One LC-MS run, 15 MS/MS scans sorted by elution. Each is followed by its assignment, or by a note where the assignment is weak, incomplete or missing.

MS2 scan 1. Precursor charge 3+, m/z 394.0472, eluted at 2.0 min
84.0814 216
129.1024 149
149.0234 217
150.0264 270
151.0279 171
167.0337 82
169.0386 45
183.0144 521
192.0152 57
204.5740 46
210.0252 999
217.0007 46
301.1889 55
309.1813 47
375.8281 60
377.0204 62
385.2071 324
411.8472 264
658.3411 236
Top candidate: unassigned

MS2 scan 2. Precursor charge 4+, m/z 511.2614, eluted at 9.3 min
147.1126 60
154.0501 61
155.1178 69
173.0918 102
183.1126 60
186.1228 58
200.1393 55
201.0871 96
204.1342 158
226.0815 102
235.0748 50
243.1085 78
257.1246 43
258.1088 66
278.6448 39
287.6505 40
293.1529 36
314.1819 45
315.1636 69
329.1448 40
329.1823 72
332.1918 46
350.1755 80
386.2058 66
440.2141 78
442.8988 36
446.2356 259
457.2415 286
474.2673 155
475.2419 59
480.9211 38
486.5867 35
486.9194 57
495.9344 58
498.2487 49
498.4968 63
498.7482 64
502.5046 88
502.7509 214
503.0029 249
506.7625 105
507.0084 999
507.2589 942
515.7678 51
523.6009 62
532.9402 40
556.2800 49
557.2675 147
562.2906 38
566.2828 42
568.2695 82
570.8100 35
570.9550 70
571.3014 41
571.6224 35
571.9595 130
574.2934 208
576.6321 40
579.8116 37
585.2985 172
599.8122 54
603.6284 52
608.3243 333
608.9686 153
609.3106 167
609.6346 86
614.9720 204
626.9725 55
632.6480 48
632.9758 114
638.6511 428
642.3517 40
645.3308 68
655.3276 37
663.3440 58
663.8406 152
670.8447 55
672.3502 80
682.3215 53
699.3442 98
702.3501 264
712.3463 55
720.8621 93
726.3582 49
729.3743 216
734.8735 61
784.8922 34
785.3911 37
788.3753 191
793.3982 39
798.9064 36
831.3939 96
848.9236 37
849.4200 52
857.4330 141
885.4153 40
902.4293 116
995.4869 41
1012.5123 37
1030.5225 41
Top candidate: not identified

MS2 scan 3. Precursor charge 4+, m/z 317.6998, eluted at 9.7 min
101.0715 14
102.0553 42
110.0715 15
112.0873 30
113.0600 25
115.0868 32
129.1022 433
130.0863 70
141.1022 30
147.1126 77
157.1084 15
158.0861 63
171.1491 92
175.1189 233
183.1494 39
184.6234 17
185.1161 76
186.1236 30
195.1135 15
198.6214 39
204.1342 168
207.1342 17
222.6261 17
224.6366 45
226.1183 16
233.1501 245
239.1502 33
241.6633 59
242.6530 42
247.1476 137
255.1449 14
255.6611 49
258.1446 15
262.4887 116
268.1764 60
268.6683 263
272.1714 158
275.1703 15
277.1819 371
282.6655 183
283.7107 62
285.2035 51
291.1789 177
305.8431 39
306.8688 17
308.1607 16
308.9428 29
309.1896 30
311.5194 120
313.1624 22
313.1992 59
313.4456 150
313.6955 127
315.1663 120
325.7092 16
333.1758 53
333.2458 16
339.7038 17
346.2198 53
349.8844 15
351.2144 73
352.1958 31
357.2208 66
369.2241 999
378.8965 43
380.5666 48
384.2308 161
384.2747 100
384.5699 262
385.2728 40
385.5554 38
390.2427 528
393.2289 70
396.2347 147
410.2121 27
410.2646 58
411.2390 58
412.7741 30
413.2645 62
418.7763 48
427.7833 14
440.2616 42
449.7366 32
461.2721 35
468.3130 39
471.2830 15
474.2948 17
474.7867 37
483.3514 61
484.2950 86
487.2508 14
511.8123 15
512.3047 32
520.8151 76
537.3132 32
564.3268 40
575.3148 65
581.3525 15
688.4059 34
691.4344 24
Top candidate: none found

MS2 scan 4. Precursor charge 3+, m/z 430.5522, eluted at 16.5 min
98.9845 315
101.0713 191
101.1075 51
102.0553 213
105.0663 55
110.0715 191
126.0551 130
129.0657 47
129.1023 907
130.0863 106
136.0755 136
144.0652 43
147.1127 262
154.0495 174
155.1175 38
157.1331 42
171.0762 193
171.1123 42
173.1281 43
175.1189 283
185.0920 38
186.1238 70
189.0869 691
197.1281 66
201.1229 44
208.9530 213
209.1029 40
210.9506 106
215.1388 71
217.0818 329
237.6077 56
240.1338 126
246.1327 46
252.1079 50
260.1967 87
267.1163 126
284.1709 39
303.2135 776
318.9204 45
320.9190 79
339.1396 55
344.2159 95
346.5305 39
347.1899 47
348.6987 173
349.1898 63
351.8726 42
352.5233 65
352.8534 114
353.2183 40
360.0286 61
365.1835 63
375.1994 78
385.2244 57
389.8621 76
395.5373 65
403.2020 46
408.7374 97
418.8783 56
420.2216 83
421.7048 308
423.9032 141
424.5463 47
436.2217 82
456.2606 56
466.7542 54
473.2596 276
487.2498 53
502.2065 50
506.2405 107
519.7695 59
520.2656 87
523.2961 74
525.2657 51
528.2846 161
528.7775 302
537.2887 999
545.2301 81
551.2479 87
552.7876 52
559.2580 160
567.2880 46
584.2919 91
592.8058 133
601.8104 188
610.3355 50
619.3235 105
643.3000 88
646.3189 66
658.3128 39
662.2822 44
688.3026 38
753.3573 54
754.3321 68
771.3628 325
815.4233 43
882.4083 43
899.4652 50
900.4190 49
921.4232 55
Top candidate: SEQEELRDKR - highly likely, 95%
Mods: none; Monoisotopic mass: 1288.6371 Da; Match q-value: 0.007; Protein match: Protein KRI1 homolog (KRI1, Q8N9T8); Order not fixed by the main ion series: L6-D8
Fragment annotation: y(1) at 175.12; y(2) at 303.21; y(5)^2 at 344.22; y(6)^2 at 408.74; y(7)^2 at 473.26; y(8)^2 at 537.29; y(9)^2 at 601.81; b(2) at 217.08; y(8)-H2O^2 at 528.28; y(8)-NH3^2 at 528.78; y(9)-H2O^2 at 592.81; a(2) at 189.09; p-H2O^3 at 424.55; imm(Q) at 101.07; imm(K) at 101.11; imm(E) at 102.06

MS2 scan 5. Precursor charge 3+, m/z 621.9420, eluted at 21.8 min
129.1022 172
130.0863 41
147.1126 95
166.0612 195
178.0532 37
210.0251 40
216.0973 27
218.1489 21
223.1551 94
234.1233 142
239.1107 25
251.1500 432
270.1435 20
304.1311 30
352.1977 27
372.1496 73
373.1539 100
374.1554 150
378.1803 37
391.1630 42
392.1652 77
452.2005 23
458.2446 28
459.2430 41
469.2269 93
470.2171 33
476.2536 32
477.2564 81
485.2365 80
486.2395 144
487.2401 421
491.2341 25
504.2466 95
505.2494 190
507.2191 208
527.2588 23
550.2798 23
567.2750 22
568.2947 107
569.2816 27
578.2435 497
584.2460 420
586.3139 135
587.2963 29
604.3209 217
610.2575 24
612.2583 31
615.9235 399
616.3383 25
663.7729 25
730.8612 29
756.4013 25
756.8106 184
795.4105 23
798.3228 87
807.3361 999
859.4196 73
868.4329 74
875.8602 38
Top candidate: IHTGERPYEC(cam)NEC(cam)AK - highly likely, 95%
Mods: carbamidomethylation on C10 and carbamidomethylation on C13; Monoisotopic mass: 1862.8040 Da; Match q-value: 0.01; Protein match: Zinc finger protein 1 homolog (ZFP1, Q6P2D0); Order not fixed by the main ion series: G4-E5, R6-N11
Fragment annotation: y(1) at 147.11; y(2) at 218.15; y(3) at 378.18; y(4) at 507.22; y(10)^2 at 663.77; y(12)^2 at 756.81; y(13)^2 at 807.34; y(14)^2 at 875.86; y(14)^3 at 584.25; b(2) at 251.15; b(3) at 352.20; y(1)-H2O at 129.10; y(1)-NH3 at 130.09; y(13)-H2O^2 at 798.32; b(8)-NH3^2 at 469.23; a(2) at 223.16

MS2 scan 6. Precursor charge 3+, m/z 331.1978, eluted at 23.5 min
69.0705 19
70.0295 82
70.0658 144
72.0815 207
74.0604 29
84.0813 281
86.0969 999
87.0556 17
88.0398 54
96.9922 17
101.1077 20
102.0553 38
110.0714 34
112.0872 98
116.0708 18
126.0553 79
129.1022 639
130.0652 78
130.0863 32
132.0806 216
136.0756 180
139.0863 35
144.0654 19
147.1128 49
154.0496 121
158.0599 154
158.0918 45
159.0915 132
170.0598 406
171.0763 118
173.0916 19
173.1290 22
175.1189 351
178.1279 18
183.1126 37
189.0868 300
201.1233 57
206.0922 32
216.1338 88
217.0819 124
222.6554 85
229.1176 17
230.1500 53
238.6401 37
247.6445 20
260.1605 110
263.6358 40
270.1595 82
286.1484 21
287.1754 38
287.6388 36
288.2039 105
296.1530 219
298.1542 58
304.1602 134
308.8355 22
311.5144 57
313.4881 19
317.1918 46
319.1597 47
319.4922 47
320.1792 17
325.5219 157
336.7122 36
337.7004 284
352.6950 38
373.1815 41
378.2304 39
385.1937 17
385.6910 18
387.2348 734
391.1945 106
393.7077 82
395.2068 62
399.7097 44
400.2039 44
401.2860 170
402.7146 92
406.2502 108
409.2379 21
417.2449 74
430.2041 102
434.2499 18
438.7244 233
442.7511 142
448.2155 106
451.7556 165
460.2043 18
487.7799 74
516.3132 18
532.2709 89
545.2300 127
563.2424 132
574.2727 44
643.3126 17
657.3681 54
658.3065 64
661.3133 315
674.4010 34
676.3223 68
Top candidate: YRRDLLR - more likely than not, 80%
Fragment annotation: y(1) at 175.12; y(2) at 288.20; y(3) at 401.29; y(4) at 516.31; y(5)^2 at 336.71; b(3)^2 at 238.64; b(4)^2 at 296.15; b(5)^2 at 352.70; b(6)^2 at 409.24; y(1)-NH3 at 158.09; y(6)-NH3^2 at 406.25; b(4)-NH3 at 574.27; b(4)-NH3^2 at 287.64; p-NH3^3 at 325.52; imm(L/I) at 86.10; imm(D) at 88.04; imm(R-NH3) at 112.09; imm(Y) at 136.08

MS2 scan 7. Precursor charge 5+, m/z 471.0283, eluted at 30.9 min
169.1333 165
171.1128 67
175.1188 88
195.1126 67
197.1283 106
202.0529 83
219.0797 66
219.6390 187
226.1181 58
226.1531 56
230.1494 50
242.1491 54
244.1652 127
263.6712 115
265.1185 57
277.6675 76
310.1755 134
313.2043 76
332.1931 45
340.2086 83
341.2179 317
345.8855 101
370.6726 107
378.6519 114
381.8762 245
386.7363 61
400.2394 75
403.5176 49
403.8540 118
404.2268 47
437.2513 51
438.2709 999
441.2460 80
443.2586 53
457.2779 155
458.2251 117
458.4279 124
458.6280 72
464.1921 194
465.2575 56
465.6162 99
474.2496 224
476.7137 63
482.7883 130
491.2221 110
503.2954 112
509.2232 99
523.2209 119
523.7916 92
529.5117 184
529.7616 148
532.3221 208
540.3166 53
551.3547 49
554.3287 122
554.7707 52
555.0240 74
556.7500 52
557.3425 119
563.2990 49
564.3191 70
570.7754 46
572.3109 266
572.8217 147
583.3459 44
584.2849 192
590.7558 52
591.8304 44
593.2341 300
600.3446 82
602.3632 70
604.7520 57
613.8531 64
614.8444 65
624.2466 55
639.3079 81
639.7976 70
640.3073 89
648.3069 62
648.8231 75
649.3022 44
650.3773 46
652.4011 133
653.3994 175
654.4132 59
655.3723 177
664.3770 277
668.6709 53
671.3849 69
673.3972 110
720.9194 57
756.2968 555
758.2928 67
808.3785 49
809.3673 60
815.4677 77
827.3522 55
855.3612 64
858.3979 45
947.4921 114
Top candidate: AM(ox)ESTESRHYPVFENPKQGK - highly likely, 90%
Mods: oxidation on M2; Monoisotopic mass: 2350.1012 Da; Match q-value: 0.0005; Protein match: Double-stranded RNA-specific adenosine deaminase (ADAR, P55265); Order not fixed by the main ion series: A1-M2, S4-H9, F13-E14, P16-K17, Q18-K20
Fragment annotation: y(3) at 332.19; y(5) at 557.34; y(6) at 671.38; y(8) at 947.49; y(8)^2 at 474.25; y(9)^2 at 523.79; y(10)^2 at 572.31; y(10)^3 at 381.88; y(17)^3 at 668.67; b(2) at 219.08; b(9)^2 at 523.22; b(10)^2 at 604.75; y(4)-NH3 at 443.26; y(5)-NH3 at 540.32; y(10)-H2O^2 at 563.30; p-CH4SO^5 at 458.23; p-CH4SO^5 isotope at 458.43; p-CH4SO^5 2nd isotope at 458.63

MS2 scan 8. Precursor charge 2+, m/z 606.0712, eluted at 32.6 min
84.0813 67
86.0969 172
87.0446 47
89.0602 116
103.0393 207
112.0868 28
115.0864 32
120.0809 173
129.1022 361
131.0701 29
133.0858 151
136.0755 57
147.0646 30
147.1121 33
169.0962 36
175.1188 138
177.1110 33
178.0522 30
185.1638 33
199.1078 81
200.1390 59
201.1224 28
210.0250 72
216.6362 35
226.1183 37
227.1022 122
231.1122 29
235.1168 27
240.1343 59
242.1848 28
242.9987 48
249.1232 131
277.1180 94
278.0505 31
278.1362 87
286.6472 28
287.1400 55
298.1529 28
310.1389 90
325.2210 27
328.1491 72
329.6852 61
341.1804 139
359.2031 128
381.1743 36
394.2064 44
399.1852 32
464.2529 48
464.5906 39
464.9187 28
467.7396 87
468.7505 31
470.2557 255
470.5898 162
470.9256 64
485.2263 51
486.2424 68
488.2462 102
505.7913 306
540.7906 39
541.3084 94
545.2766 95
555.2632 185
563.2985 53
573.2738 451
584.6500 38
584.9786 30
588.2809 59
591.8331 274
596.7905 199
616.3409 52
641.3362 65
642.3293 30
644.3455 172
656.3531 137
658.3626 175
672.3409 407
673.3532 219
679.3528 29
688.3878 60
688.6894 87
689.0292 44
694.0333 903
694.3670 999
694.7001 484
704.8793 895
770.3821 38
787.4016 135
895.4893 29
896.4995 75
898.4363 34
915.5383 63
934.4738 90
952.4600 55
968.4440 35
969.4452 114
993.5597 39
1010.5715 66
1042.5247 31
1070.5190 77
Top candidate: unassigned

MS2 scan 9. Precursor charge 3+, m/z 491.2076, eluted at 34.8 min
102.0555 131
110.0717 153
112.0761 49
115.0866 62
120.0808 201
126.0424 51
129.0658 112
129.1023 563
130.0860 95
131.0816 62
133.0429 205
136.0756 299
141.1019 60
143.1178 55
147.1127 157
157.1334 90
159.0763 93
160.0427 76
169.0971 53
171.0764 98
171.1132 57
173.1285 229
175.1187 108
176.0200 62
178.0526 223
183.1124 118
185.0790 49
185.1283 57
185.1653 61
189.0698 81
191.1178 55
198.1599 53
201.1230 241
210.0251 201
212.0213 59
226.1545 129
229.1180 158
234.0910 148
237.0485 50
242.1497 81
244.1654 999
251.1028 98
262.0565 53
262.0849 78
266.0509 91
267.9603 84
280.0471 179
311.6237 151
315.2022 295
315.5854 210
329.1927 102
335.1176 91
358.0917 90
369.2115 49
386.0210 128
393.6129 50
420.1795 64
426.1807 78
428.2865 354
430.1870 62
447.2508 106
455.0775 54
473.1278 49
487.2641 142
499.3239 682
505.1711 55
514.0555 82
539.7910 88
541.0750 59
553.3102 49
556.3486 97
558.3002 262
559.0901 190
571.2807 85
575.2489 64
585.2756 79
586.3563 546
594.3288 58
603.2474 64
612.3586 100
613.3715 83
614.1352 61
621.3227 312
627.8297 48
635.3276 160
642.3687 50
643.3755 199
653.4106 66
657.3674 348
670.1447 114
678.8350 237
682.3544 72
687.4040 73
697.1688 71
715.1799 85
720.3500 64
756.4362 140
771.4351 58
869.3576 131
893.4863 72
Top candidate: no reliable match

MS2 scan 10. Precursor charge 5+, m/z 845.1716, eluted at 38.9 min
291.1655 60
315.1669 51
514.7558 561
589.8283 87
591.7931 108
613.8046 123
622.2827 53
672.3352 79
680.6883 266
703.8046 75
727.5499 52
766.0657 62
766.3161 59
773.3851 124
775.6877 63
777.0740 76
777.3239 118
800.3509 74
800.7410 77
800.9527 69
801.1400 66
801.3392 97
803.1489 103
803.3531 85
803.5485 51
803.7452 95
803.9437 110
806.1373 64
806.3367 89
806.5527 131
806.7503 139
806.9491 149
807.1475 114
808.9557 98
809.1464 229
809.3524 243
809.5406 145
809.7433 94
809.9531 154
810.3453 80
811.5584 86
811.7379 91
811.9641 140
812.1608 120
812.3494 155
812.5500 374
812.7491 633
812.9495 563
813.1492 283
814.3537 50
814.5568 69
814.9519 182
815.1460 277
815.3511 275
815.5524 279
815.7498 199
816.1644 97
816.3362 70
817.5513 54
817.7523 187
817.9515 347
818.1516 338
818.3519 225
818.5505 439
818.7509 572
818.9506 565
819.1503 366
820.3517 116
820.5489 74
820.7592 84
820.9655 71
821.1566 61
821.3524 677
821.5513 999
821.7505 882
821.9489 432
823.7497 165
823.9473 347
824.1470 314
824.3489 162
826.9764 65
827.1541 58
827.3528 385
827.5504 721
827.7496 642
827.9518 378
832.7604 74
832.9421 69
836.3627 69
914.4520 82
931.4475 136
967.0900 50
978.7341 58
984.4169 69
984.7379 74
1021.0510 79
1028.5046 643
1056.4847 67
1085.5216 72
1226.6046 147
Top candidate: unidentified

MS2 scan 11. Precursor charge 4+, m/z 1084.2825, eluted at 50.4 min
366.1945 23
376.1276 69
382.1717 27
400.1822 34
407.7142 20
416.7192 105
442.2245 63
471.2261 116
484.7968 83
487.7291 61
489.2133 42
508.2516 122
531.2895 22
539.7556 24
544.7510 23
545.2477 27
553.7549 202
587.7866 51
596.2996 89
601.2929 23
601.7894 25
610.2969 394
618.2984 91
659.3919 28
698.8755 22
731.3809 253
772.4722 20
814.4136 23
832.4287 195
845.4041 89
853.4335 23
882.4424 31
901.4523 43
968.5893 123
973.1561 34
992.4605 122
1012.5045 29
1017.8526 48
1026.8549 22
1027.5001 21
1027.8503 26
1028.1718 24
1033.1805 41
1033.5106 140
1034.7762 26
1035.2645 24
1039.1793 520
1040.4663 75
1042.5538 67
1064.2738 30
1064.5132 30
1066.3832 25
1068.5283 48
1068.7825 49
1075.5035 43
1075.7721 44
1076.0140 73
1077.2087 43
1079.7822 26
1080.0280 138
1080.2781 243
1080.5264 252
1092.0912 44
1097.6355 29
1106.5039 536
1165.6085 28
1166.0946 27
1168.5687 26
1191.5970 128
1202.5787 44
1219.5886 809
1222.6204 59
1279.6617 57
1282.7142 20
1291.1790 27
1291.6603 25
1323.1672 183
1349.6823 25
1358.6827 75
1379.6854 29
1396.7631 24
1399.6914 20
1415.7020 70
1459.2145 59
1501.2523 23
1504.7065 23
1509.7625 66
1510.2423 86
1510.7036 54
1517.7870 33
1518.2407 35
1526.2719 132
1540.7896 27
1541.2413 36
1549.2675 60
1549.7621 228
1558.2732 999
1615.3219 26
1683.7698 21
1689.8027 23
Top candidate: not identified

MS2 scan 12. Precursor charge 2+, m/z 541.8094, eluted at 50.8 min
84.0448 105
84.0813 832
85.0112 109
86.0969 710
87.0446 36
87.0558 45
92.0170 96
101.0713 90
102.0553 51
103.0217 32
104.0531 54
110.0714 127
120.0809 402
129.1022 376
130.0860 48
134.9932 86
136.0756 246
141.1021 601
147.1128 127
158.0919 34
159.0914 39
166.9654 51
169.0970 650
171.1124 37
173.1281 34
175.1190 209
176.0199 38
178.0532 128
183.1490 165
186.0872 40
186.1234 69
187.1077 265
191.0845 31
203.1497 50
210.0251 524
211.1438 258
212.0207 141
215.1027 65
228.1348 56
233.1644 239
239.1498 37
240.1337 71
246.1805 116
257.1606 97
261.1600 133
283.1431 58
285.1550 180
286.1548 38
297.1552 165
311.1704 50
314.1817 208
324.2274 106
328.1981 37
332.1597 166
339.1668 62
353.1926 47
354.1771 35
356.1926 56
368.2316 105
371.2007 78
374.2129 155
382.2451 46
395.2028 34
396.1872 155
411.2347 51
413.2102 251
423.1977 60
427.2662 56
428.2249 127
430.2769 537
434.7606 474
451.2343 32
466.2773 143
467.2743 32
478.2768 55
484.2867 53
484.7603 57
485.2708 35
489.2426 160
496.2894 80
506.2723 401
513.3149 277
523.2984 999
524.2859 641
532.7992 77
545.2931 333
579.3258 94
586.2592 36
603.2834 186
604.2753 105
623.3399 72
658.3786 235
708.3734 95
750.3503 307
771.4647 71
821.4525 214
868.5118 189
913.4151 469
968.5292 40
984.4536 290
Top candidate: DVPLLPSDVK - highly likely, 95%
Mods: none; Monoisotopic mass: 1081.6019 Da; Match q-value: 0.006; Protein match: Helicase MOV-10 (MOV10, Q9HCE1); Order not fixed by the main ion series: D1-V2, P6-D8
Fragment annotation: y(1) at 147.11; y(2) at 246.18; y(5) at 545.29; y(6) at 658.38; y(7) at 771.46; y(8) at 868.51; y(8)^2 at 434.76; b(2) at 215.10; y(1)-H2O at 129.10; y(1)-NH3 at 130.09; a(2) at 187.11; p-H2O^2 at 532.80; imm(K-NH3) at 84.08; imm(L/I) at 86.10

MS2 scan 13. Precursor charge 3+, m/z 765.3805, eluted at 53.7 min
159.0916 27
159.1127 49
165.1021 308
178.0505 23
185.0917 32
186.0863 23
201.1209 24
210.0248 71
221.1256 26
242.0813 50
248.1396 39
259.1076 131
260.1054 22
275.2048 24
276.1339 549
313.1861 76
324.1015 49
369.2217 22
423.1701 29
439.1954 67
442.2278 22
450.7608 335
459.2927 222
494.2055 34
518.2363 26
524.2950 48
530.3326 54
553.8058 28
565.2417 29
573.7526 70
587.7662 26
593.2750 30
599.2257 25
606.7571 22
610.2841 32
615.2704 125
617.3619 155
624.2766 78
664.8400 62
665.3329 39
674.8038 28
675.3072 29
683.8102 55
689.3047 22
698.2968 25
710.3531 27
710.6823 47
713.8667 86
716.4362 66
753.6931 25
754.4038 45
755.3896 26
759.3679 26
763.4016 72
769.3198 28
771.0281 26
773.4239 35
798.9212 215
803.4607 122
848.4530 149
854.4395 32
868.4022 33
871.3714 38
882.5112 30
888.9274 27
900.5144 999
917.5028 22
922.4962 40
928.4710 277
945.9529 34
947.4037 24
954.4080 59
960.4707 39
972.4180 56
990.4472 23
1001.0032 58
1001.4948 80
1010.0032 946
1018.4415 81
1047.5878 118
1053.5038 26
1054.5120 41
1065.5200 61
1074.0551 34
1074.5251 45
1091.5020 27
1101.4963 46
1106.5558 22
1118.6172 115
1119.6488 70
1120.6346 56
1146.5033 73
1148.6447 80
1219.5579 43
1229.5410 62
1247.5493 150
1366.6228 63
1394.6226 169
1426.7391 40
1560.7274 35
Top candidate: unidentified

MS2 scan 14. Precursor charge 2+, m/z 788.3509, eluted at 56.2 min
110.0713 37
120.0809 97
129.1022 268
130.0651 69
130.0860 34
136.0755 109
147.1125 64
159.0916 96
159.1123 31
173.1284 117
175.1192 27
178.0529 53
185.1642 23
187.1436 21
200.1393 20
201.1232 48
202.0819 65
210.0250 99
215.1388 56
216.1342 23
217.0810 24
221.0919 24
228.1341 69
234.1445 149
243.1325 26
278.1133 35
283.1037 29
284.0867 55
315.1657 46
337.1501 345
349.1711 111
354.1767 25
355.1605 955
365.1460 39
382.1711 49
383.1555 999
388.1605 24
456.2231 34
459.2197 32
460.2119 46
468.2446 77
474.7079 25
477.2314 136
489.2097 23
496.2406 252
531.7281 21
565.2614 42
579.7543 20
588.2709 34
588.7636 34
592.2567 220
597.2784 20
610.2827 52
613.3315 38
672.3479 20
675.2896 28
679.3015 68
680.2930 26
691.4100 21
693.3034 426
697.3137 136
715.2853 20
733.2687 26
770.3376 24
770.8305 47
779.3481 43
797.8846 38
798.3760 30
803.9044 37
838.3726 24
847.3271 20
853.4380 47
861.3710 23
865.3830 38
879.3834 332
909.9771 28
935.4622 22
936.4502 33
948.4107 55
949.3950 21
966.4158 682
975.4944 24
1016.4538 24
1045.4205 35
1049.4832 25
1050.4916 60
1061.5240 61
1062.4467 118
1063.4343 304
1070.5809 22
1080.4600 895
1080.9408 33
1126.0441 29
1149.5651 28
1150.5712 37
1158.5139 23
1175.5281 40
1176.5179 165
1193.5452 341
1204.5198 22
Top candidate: none found

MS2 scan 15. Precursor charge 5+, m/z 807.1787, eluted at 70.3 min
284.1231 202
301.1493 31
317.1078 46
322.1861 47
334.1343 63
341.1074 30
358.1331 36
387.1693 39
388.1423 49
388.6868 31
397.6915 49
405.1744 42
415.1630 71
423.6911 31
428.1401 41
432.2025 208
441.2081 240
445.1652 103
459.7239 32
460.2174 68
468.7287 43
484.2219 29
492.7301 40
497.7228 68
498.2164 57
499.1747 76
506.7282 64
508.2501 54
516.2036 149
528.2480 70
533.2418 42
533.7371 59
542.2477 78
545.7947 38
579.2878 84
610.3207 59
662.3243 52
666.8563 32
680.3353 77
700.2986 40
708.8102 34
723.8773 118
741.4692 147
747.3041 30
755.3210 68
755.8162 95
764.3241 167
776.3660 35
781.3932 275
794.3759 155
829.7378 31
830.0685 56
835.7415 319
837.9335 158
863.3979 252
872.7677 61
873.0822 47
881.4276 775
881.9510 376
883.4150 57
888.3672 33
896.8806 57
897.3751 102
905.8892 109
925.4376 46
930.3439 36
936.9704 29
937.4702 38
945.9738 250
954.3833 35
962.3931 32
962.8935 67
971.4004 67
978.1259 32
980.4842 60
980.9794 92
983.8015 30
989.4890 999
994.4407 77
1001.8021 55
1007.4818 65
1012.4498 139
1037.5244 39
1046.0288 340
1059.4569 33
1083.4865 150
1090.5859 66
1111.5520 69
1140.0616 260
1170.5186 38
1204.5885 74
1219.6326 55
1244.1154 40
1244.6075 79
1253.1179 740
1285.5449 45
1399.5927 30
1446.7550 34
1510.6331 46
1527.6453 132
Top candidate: ALHGEATNSMASDNQPEGMISESLDNLESMMPNKVRK - almost certain, 99%
Mods: none; Monoisotopic mass: 4030.8493 Da; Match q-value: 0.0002; Protein match: Double-stranded RNA-specific adenosine deaminase (ADAR, P55265); Order not fixed by the main ion series: A1-H3, G4-E5, E22-S23, S29-M31, P32-K37
Fragment annotation: y(6) at 741.47; y(9) at 1090.59; y(9)^2 at 545.79; y(10) at 1219.63; y(10)^2 at 610.32; y(11)^2 at 666.86; y(12) at 1446.76; y(12)^2 at 723.88; y(13)^2 at 781.39; y(14)^2 at 837.93; y(16)^2 at 945.97; y(17)^2 at 989.49; y(18)^2 at 1046.03; y(19)^2 at 1111.55; y(20)^2 at 1140.06; y(21)^2 at 1204.59; y(22)^2 at 1253.12; y(22)^3 at 835.74; y(26)^3 at 983.80; y(27)^3 at 1007.48; b(3) at 322.19; b(5) at 508.25; b(6) at 579.29; b(7) at 680.34; b(8) at 794.38; b(8)^2 at 397.69; b(9)^2 at 441.21; b(10) at 1012.45; b(10)^2 at 506.73; b(11) at 1083.49; b(11)^2 at 542.25; b(12) at 1170.52; b(13) at 1285.54; b(14) at 1399.59; b(14)^2 at 700.30; b(15) at 1527.65; b(15)^2 at 764.32; b(18)^2 at 905.89; b(19)^2 at 971.40; y(16)-H2O^2 at 936.97; y(17)-H2O^2 at 980.48; y(17)-NH3^2 at 980.98; y(18)-NH3^2 at 1037.52; y(22)-H2O^2 at 1244.12; y(22)-NH3^2 at 1244.61; b(7)-H2O at 662.32; b(8)-H2O at 776.37; b(8)-H2O^2 at 388.69; b(9)-H2O at 863.40; b(9)-H2O^2 at 432.20; b(10)-H2O at 994.44; b(10)-H2O^2 at 497.72; b(10)-NH3^2 at 498.22; b(11)-H2O^2 at 533.24; b(11)-NH3^2 at 533.74; b(15)-NH3 at 1510.63; b(15)-H2O^2 at 755.32; b(15)-NH3^2 at 755.82; b(18)-H2O^2 at 896.88; b(18)-NH3^2 at 897.38; b(19)-H2O^2 at 962.39; b(19)-NH3^2 at 962.89; PEG internal at 284.12; SDN internal at 317.11; DNQ internal at 358.13; ASDN internal at 388.14; PEGM internal at 415.16; SDNQ internal at 445.17; PEGMI internal at 528.25; y(16)-H2O^2 isotope at 937.47

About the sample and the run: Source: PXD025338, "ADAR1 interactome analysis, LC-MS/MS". The material is from Homo sapiens. The sample: strain: HEK-293T; material: cells. Proteolytic enzyme: trypsin. The peptide ions were fragmented by HCD; the mass spectrometer was Q Exactive.